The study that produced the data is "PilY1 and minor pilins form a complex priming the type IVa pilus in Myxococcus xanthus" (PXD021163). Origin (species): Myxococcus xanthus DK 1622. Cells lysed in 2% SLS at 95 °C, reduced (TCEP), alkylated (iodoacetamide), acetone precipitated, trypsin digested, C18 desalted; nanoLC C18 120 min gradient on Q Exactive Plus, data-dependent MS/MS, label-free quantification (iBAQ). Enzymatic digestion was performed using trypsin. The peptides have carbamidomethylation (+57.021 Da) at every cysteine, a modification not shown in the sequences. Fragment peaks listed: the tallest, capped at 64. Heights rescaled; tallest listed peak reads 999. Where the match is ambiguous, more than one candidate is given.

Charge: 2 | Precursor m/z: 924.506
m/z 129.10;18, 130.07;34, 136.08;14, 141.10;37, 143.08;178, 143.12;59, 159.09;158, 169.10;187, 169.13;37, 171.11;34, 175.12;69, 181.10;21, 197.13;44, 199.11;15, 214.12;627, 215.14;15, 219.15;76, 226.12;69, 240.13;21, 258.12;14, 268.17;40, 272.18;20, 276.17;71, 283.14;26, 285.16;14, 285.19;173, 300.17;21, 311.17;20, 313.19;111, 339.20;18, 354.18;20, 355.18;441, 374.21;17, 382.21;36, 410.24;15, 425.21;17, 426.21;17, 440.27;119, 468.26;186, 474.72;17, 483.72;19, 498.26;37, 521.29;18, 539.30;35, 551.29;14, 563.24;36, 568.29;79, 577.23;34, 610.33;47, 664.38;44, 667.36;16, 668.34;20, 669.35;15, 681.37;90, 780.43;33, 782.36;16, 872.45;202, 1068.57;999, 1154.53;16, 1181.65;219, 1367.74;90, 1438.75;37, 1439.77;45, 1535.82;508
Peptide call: AAAVPAWLPVPGELAETR [0.99]
Modified residues: none
Elemental formula: C85H134N22O24
Share of listed intensity explained: 80%
Bonds covered: 10 of 17
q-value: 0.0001
Species: Myxococcus xanthus
Observed mass: 1846.997 Da
Interpreted peaks: y10 (1068.57); b3 (214.12); y14 (1535.82); int PAW (355.18); y11 (1181.65); y8 (872.45); int PA (169.10); int PAWL (468.26); b2 (143.08); a4 (285.19); immonium W (159.09); b4 (313.19); y12 (1367.74); y2 (276.17); y1 (175.12); int AV-CO (143.12); int VP (197.13); int PAWLPV (664.38); int AVP (268.17); int VP-CO (169.13); int PA-CO (141.10); int AV (171.11); b8 (780.43); int WL (300.17); int WL-CO (272.18); int AAVP (339.20); b7 (667.36); b5 (410.24); int AW (258.12)